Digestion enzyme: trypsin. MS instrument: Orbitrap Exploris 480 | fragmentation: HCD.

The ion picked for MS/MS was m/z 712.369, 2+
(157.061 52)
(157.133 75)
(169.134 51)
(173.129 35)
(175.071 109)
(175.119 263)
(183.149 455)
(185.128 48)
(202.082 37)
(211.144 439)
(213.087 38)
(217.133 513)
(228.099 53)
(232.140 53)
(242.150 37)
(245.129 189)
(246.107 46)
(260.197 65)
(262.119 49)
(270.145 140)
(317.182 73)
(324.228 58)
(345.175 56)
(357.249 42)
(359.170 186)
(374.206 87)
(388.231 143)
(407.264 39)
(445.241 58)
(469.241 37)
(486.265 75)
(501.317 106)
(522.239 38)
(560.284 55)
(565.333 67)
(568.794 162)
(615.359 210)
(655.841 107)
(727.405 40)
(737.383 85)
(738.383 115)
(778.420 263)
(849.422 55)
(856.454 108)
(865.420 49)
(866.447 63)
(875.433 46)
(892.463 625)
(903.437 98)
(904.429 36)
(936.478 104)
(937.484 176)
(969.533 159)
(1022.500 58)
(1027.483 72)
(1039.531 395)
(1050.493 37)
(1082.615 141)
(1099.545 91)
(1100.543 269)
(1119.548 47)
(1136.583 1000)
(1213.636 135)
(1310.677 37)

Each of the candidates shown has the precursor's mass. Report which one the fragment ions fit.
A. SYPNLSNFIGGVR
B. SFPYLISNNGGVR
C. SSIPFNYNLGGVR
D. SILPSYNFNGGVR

Option C.

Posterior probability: 99%
Ions assigned: {"y(1)+": 175.12, "y(4)+": 388.23, "y(5)+": 501.32, "y(6)+": 615.36, "y(7)+": 778.42, "y(8)+": 892.46, "y(9)+": 1039.53, "y(10)+": 1136.58, "y(10)++": 568.79, "b(2)+": 175.07, "y(8)-NH3+": 875.43, "y(9)-NH3+": 1022.50, "y(10)-NH3+": 1119.55, "y(10)-NH3++": 560.28, "b(2)-H2O+": 157.06, "b(3)-H2O+": 270.15, "internal IP-CO": 183.15, "internal IP": 211.14, "internal PF-CO": 217.13, "internal PF": 245.13, "internal FN": 262.12, "internal PFN": 359.17, "internal SIPF": 445.24}